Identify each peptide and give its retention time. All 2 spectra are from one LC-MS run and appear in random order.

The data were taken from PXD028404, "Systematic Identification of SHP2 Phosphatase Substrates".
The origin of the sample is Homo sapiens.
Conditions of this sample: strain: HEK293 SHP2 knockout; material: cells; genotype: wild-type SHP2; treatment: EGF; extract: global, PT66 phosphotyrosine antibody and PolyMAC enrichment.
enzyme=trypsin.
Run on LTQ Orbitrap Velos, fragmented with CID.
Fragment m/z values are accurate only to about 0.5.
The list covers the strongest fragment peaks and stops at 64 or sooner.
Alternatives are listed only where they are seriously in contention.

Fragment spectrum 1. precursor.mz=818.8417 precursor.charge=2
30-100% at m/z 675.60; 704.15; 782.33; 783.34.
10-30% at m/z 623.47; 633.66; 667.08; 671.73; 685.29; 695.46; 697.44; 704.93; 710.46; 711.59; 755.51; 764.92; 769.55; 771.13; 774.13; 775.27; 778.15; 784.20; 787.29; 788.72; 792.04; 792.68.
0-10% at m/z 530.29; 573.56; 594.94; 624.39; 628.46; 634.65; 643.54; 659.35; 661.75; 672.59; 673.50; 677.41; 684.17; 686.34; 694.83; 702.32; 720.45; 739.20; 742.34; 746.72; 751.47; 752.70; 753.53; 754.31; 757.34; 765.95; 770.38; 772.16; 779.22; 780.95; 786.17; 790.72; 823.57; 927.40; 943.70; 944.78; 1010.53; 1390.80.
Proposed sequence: TEGPY[Phospho]GEISM[Oxidation]LDTK [almost certain]
Fragment assignments: y5 623.47, y5 13C 624.39, b5 628.46, y11++ 675.60, b6 685.29, b6 13C 686.34, y12++ 704.15, y6 710.46, y7 823.57, b8 927.40
Eluted at 40.2 min

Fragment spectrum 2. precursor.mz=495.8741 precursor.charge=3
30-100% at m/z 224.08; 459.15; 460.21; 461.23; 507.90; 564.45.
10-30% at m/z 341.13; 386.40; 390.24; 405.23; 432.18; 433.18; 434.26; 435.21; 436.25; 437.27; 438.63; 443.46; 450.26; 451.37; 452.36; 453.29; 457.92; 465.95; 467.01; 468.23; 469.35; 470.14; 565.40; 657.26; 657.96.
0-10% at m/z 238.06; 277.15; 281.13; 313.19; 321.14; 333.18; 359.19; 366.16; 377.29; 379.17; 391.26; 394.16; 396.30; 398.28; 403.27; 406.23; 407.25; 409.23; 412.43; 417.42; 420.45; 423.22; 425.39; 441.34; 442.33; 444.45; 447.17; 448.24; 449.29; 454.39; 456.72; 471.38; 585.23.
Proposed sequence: DGWLY[Phospho]GEHDVSK [almost certain]
Fragment assignments: y3 333.18, b3-H2O 341.13, b3 359.19, y7++ 386.40, y4 448.24, b7++ 451.37, y8++ 507.90, y9++ 564.45, y5 585.23, y10++ 657.26
Eluted at 37.1 min